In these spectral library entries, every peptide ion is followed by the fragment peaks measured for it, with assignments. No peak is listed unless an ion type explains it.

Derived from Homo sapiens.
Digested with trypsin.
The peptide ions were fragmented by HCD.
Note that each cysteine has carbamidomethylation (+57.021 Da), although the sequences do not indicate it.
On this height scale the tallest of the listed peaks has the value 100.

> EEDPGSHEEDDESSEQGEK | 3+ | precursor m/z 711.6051
129.102 ... 4 (y1-H2O); 130.086 ... 5 (y1-NH3); 147.113 ... 11 (y1); 199.072 ... 5 (internal-ES-H2O); 213.087 ... 12 (internal-DP); 217.082 ... 7 (internal-ES); 227.067 ... 3 (internal-ED-H2O); 231.062 ... 8 (internal-DD); 231.097 ... 12 (a2); 241.082 ... 46 (b2-H2O);
242.111 ... 2 (internal-PGS); 245.077 ... 18 (internal-ED); 259.093 ... 11 (b2); 276.156 ... 3 (y2); 315.131 ... 3 (internal-EQG); 333.177 ... 25 (y3); 356.109 ... 39 (b3-H2O); 360.103 ... 9 (internal-EDD); 374.118 ... 4 (b3); 379.173 ... 3 (internal-PGSH);
443.224 ... 5 (y4-H2O); 444.212 ... 9 (y4-NH3); 461.235 ... 21 (y4); 508.217 ... 4 (internal-PGSHE); 572.268 ... 4 (y5-H2O); 590.279 ... 25 (y5); 637.262 ... 8 (internal-PGSHEE); 659.304 ... 3 (y6-H2O); 677.311 ... 65 (y6); 734.271 ... 5 (b7-H2O);
746.333 ... 6 (y7-H2O); 752.284 ... 16 (b7); 764.343 ... 100 (y7); 863.318 ... 8 (b8-H2O); 875.372 ... 9 (y8-H2O); 880.348 ... 15 (y16^2+); 893.384 ... 20 (y8); 937.864 ... 5 (y17^2+); 992.361 ... 19 (b9-H2O); 1008.410 ... 11 (y9);
1107.387 ... 15 (b10-H2O); 1123.435 ... 8 (y10); 1222.412 ... 23 (b11-H2O); 1351.468 ... 8 (b12-H2O)
Confidence in the match: confident